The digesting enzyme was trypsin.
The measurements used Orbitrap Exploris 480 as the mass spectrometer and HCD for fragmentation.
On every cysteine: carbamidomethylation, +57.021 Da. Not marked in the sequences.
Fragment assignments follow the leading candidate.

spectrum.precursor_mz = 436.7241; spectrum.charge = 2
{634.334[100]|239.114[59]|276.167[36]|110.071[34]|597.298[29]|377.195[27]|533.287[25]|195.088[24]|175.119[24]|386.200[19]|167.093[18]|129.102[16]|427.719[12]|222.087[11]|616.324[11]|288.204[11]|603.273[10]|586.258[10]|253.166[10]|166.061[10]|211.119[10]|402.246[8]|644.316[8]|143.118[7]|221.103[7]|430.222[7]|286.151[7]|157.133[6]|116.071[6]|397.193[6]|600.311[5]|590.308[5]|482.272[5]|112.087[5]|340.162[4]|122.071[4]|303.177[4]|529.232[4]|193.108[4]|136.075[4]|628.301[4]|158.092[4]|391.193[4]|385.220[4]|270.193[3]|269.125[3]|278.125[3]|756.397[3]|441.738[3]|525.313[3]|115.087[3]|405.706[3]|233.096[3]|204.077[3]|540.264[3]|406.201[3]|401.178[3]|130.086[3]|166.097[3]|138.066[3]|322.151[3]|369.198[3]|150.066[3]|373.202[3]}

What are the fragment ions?
175.119 -> y1, 303.177 -> y2, 402.246 -> y3, 533.287 -> y4, 634.334 -> y5, 386.200 -> y6^2+, 239.114 -> b2, 340.162 -> b3, 158.092 -> y1-17, 286.151 -> y2-17, 385.220 -> y3-17, 616.324 -> y5-18, 377.195 -> y6-18^2+, 221.103 -> b2-18, 322.151 -> b3-18, 211.119 -> a2, 427.719 -> p-18^2+, 233.096 -> internal-TM, 110.071 -> H immonium, 112.087 -> R-17 immonium

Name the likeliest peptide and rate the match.
THTMVQR (confidence 0.99)

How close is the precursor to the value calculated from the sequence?
Calculated m/z: 436.7240; error: +0.3 ppm.

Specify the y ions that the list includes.
y1, y2, y3, y4, y5 and y6.

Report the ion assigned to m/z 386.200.
m/z 386.200: y6^2+, the last 6 residues (HTMVQR), charge 2+.

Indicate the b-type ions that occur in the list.
b2 and b3.